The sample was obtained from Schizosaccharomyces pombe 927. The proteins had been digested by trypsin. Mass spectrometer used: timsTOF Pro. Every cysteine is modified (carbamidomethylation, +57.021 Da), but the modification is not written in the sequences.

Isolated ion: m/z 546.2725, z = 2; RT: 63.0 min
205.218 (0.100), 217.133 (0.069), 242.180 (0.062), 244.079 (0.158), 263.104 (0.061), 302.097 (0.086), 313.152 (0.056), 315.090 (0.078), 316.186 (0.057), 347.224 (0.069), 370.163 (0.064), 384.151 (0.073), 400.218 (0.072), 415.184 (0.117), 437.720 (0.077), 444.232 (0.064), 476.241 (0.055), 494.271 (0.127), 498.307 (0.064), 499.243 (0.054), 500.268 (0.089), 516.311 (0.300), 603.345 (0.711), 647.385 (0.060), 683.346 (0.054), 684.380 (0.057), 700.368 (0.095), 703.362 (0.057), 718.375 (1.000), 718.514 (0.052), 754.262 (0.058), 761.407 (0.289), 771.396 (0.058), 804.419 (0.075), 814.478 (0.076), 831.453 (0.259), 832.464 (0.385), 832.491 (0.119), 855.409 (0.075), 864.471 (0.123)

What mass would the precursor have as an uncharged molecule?
Taking the proton mass 1.00728 off the m/z and then multiplying by 2 gives 1090.530 Da.

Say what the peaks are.
- 718.375: y6
- 603.345: y5
- 516.311: y4
- 831.453: y7
- 700.368: y6-H2O
- 400.218: y3-NH3
- 498.307: y4-H2O

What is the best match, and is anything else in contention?
EMIDSVLER - confident

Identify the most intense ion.
You are looking at y6 at m/z 718.375, which corresponds to the last 6 residues (DSVLER), charge 1+.

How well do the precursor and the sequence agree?
The error is -2.2 ppm, given a calculated m/z of 546.2737.

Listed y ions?
y4, y5, y6 and y7.